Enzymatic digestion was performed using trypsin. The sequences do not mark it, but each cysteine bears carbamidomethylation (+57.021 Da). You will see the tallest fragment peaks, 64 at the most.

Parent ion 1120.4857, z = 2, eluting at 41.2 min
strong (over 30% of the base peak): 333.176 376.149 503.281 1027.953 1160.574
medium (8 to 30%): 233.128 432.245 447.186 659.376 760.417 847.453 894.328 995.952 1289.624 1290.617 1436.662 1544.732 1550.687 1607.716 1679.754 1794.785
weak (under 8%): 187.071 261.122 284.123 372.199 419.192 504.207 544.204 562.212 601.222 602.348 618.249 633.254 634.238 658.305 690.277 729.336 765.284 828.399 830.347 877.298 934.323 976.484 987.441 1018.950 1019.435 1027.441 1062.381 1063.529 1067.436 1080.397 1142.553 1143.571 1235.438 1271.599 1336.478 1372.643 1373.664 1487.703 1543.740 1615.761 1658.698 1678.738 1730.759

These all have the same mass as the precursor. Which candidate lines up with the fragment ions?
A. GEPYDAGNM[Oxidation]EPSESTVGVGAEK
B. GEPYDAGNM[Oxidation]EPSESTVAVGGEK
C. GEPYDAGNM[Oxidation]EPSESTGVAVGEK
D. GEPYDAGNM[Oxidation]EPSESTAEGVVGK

Answer: C
b and y ions matched to peaks: 20 for A, 20 for B, 23 for C and 19 for D.

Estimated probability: 0.99
Fragment matches: 333.176 y3, 432.245 y4, 503.281 y5, 602.348 y6, 659.376 y7, 760.417 y8, 847.453 y9, 976.484 y10, 1063.529 y11, 1160.574 y12, 1289.624 y13, 1436.662 y14, 1550.687 y15, 1607.716 y16, 1678.738 y17, 1027.441 y20^2, 187.071 b2, 284.123 b3, 447.186 b4, 562.212 b5, 633.254 b6, 690.277 b7, 1080.397 b10, 1142.553 y12-H2O, 1143.571 y12-NH3, 1271.599 y13-H2O, 1018.950 y20-NH3^2, 544.204 b5-H2O, 934.323 b9-NH3, 1062.381 b10-H2O, 419.192 a4, 233.128 int PY-CO, 261.122 int PY, 376.149 int PYD, 504.207 int PYDAG, 618.249 int PYDAGN, 1290.617 y13 13C